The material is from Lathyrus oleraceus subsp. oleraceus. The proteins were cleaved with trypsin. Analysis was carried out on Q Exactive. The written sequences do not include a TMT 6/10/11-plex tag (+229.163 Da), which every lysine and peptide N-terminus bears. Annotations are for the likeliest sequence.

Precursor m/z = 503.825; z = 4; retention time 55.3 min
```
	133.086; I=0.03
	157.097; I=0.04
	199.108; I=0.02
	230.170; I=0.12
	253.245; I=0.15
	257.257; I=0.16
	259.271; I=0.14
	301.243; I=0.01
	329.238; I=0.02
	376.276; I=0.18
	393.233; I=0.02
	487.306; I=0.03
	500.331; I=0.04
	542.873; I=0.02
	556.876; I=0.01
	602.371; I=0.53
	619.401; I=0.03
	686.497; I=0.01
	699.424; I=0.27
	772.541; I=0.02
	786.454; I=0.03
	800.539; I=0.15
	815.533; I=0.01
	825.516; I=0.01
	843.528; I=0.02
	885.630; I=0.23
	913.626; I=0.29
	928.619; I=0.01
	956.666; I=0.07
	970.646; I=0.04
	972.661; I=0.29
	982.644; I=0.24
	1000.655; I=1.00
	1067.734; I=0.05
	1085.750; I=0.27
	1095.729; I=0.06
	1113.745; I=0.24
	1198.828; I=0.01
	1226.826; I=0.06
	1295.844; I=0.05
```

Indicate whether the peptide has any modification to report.
Nope.

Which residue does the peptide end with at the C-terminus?
Lysine, K.

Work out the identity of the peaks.
y1 +K = 376.276 | y3 +PE = 602.371 | y4 +P = 699.424 | y5 +S = 786.454 | b1 +V = 329.238 | b2 +K = 686.497 | b4 +GG = 800.539 | b5 +L = 913.626 | b6 +S = 1000.655 | b7 +I = 1113.745 | b8 +I = 1226.826 | y2-H2O = 487.306 | b6-H2O = 982.644 | b7-H2O = 1095.729 | b9-H2O = 1295.844 | a1 = 301.243 | a4 = 772.541 | a5 = 885.630 | a6 = 972.661 | a7 = 1085.750 | a8 = 1198.828 | whole tag = 230.170

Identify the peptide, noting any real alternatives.
VKGGLSIISPPEK (very high, 99%)

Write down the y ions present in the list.
y1, y3, y4 and y5.